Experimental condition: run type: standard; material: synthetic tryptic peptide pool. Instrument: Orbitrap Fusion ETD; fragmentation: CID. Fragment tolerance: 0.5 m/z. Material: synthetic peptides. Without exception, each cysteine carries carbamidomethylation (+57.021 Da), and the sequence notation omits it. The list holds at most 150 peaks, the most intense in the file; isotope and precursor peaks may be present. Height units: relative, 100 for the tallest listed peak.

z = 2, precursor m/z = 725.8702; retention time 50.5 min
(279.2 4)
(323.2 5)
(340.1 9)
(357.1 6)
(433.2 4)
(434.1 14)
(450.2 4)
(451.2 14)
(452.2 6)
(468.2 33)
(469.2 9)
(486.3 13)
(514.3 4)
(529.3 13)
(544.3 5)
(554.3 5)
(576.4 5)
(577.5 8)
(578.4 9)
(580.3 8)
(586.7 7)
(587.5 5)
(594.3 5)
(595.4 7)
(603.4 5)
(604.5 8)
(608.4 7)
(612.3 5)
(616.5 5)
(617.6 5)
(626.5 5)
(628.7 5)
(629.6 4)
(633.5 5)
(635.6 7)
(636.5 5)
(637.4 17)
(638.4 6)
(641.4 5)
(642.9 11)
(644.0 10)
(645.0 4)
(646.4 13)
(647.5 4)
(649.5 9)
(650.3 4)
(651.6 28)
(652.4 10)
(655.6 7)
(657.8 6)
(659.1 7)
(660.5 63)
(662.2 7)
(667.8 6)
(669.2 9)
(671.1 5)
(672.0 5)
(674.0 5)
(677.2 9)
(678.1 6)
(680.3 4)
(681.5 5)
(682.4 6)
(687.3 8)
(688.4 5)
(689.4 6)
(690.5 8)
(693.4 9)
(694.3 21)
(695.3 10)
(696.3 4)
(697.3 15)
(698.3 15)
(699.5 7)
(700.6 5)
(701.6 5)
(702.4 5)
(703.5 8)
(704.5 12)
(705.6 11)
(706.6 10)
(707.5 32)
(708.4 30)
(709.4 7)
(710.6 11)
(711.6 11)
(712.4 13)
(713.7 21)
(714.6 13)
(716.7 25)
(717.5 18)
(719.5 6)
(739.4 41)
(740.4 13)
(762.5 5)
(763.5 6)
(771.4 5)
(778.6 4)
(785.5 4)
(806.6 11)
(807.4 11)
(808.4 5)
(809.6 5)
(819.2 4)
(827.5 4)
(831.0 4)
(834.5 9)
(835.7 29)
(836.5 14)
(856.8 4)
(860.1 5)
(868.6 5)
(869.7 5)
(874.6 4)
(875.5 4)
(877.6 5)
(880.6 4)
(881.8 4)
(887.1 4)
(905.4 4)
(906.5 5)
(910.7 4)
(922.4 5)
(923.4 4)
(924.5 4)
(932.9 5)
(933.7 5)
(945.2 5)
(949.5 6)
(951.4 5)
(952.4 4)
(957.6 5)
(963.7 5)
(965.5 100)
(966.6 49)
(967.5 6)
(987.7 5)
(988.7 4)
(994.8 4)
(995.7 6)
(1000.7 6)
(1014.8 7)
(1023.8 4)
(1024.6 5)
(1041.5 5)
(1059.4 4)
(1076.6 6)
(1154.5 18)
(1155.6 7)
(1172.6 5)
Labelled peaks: 279.2 y2 | 529.3 y4 | 739.4 y6 | 965.5 y8 | 486.3 b4 | 712.4 b6 | 922.4 b8 | 1059.4 b9 | 1172.6 b10 | 660.5 b11(2+) | 340.1 b3-18 | 468.2 b4-18 | 694.3 b6-18 | 905.4 b8-17 | 1041.5 b9-18 | 1154.5 b10-18 | 716.7 precursor-18(2+) | 695.3 b6-18 13C | 740.4 y6 13C | 966.6 y8 13C
Candidate sequences: {"ENNQPEPLHLFL": 0.99}
Modifications: none
Theoretical neutral mass: 1449.7252 Da
Mass error: +0.4 ppm
Intensity explained: 32%
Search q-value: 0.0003
Observed mass: 1449.726 Da